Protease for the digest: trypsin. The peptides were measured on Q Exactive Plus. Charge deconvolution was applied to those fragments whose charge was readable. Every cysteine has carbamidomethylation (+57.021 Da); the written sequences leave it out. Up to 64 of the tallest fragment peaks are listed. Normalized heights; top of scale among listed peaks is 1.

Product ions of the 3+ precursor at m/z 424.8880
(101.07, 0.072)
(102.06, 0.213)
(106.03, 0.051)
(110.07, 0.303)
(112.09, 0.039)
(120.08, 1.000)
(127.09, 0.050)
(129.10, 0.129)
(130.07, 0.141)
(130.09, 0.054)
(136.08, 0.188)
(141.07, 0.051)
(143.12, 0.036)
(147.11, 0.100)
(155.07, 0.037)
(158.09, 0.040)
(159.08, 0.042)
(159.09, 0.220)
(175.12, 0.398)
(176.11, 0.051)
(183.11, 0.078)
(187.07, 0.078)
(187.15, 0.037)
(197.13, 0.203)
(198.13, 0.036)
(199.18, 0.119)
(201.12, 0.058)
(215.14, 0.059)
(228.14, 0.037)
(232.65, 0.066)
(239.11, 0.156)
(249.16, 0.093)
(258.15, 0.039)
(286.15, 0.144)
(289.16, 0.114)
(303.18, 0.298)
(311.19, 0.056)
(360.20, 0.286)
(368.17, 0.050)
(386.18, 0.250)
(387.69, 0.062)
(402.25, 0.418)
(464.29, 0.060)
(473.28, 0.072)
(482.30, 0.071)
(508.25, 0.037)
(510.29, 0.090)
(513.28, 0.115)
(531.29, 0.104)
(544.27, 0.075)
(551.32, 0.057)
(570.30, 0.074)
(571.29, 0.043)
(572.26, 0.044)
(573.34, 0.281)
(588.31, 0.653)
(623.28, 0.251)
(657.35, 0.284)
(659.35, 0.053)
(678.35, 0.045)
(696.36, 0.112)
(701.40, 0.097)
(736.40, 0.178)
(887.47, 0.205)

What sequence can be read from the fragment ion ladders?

The neutral mass is 1271.642 Da for the 3+ precursor at m/z 424.8880.

Take water plus a proton (19.018) as the start and read the y series from the C-terminus:
y1 175.12: +156.10 = R
y2 303.18: +128.06 = Q
y3 402.25: +99.07 = V
y4 531.29: +129.04 = E
y5 588.31: +57.02 = G
y6 701.40: +113.09 = L/I
y7 887.47: +186.07 = W
Mass difference, last y ion to MH+: 385.18 = residues not identified by this step

The b series goes from the N-terminus, and its starting value is a proton (1.007):
b(n) 386.18: +385.17 = residues not identified by this step
b(n) 572.26: +186.08 = W

Result: [385.17 Da]WLGEVQR, incomplete where a mass is shown. I and L are not distinguished.

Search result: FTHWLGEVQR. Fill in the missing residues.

Gap 385.17 -> FTH (385.175)
The whole peptide comes to 1271.641 Da, against 1271.642 measured.

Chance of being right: 99%
Identified fragments: {"immonium Q": 101.07, "immonium E": 102.06, "immonium H": 110.07, "immonium R-NH3": 112.09, "immonium F": 120.08, "y1-NH3": 158.09, "internal GE-CO": 159.08, "immonium W": 159.09, "y1": 175.12, "internal GE": 187.07, "internal VQ": 228.14, "internal TH": 239.11, "y2-NH3": 286.15, "y2": 303.18, "b3-H2O": 368.17, "b3": 386.18, "y3": 402.25, "y4-H2O": 513.28, "y4": 531.29, "a4": 544.27, "y5-H2O": 570.30, "y5-NH3": 571.29, "b4": 572.26, "y5": 588.31, "y6": 701.40, "y7": 887.47}